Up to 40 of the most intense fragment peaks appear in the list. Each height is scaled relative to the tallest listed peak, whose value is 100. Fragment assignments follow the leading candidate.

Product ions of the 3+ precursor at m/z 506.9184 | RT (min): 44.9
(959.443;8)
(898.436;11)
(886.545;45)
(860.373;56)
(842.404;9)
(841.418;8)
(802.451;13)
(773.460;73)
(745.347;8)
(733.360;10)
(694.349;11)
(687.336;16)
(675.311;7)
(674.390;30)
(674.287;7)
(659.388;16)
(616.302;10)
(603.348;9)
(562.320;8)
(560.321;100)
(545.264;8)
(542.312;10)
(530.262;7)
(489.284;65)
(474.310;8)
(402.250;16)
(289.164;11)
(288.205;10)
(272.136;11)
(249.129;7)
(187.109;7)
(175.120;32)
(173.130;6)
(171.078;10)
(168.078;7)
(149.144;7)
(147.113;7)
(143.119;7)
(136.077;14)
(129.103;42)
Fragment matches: 175.120 = y1, 289.164 = y2, 402.250 = y3, 489.284 = y4, 560.321 = y5, 659.388 = y6, 545.264 = b5, 745.347 = b7, 860.373 = b8, 959.443 = b9, 272.136 = y2-NH3, 542.312 = y5-H2O
Suggested sequence: K[Carboxymethyl]ATDAEADVASLNR
Reliability: tentative
Measured neutral mass: 1517.733 Da

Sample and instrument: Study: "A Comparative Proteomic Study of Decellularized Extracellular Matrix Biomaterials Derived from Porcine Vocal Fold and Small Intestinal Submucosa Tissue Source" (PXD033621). The sample derives from Sus scrofa. Sample details: material: small intestinal submucosa; treatment: decellularized (commercial). Digested with trypsin. Acquisition was done on Orbitrap Fusion.